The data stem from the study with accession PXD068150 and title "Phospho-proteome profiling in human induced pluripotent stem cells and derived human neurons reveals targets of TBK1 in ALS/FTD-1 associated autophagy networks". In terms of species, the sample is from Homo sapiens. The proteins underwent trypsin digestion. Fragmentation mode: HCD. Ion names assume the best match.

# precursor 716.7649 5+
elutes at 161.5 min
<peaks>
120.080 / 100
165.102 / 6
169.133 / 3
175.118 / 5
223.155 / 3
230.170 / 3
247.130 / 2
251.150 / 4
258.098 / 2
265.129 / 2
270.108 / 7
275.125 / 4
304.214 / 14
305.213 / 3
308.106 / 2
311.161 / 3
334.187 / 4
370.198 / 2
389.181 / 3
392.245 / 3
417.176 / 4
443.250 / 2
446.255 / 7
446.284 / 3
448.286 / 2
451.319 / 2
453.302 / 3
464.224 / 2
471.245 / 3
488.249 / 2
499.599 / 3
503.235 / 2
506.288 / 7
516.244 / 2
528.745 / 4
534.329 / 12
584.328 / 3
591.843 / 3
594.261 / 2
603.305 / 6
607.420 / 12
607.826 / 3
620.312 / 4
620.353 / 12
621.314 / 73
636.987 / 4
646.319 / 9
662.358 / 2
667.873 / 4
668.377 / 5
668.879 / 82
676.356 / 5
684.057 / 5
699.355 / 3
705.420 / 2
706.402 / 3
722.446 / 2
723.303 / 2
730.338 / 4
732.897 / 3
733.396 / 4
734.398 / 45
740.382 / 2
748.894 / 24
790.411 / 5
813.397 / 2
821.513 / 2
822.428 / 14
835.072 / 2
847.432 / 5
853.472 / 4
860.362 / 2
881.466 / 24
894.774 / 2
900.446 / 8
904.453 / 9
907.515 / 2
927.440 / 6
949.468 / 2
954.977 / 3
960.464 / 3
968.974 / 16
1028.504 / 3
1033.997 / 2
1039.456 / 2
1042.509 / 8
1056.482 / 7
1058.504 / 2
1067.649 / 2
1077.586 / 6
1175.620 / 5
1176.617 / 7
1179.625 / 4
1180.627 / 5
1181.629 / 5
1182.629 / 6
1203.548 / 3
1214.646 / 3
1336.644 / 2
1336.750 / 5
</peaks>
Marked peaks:
imm. F 120.080
y(1) 175.118
internal-HL-CO 223.155
internal-HH-CO 247.130
internal-HL 251.150
internal-PGD 270.108
internal-HH 275.125
y(2) 2+ 304.214
intact tag 305.213
internal-FC[Carbamidomethyl] 308.106
internal-PVH 334.187
b(1) 392.245
internal-PGDF 417.176
y(9) 3+ 446.255
internal-PVHH 471.245
y(10) 3+ 499.599
internal-HHLD 503.235
b(2) 506.288
internal-PGDFV 516.244
y(6) 2+ 534.329
internal-PVHHL 584.328
y(7) 2+ 591.843
b(13) 3+ 603.305
y(2) 607.420
b(8) 2+ 607.826
y(8) 2+ 620.353
b(3) 621.314
b(14) 3+ 646.319
y(9) 2+ 668.879
b(9) 2+ 676.356
internal-PVHHLD 699.355
y(3)-NH3 705.420
a(4) 706.402
y(3) 722.446
b(10) 2+ 732.897
b(10) 2+ 13C 733.396
b(4) 734.398
y(10)-NH3 2+ 740.382
y(10) 2+ 748.894
b(11) 2+ 790.411
y(4) 821.513
y(11) 2+ 822.428
y(18) 3+ 835.072
b(12) 2+ 847.432
a(5) 853.472
b(5) 881.466
y(20) 3+ 900.446
b(13) 2+ 904.453
y(21) 3+ 949.468
b(14)-NH3 2+ 960.464
b(14) 2+ 968.974
b(15)-NH3 2+ 1033.997
b(15) 2+ 1042.509
y(15) 2+ 1058.504
y(6) 1067.649
b(7) 1077.586
b(8) 1214.646
y(9) 1336.750
Potential peptides:
1. [TMTpro]-SNDLFPVHHLDNNEFC[Carbamidomethyl]PGDFVVDK[TMTpro]R (0.99)
Molecular formula: C147[13C]14H241N39[15N]4O47S
Error: +0.5 ppm
Explained intensity: 81%
Backbone bonds with an ion: 22 of 24
Source protein: (E3-independent) E2 ubiquitin-conjugating enzyme (UBE2O, Q9C0C9)
Residues: 570-594
Species: Homo sapiens
Precursor neutral mass: 3578.788 Da